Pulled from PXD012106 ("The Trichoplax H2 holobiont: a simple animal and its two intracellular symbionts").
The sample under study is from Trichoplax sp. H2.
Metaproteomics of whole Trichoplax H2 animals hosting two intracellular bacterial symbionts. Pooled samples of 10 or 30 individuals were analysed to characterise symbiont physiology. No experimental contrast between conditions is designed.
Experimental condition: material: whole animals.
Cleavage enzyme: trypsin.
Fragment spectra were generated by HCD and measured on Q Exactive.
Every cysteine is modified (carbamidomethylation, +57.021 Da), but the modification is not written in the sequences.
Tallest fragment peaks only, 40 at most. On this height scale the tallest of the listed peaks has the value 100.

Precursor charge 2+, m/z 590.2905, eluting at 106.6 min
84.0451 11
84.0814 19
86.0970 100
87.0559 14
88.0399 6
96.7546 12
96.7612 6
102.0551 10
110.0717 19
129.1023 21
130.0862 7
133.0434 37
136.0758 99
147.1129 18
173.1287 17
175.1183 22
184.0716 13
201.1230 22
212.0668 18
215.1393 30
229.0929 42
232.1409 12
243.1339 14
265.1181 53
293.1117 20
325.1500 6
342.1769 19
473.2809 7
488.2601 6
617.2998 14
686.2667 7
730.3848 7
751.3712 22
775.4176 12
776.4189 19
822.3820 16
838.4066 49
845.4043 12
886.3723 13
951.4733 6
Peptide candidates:
  NNLSYDQIGR, probability 0.99
PTMs: none; Precursor error: -1.3 ppm; From protein: Hydroxymethylglutaryl-CoA synthase (TRIADDRAFT_27878, B3S1Q3); Precursor neutral mass: 1178.566 Da; Order not fixed by the main ion series: Y5-D6, Q7-I8
Peak assignments: Imm-Q-NH3 (84.05) | Imm-L/I (86.10) | a1 (87.06) | Imm-D (88.04) | Imm-Y (136.08) | internal LS-CO (173.13) | y1 (175.12) | internal LS (201.12) | b2-NH3 (212.07) | b2 (229.09) | y2 (232.14) | b3-NH3 (325.15) | b3 (342.18) | y4 (473.28) | y6 (751.37) | y7 (838.41) | y8 (951.47)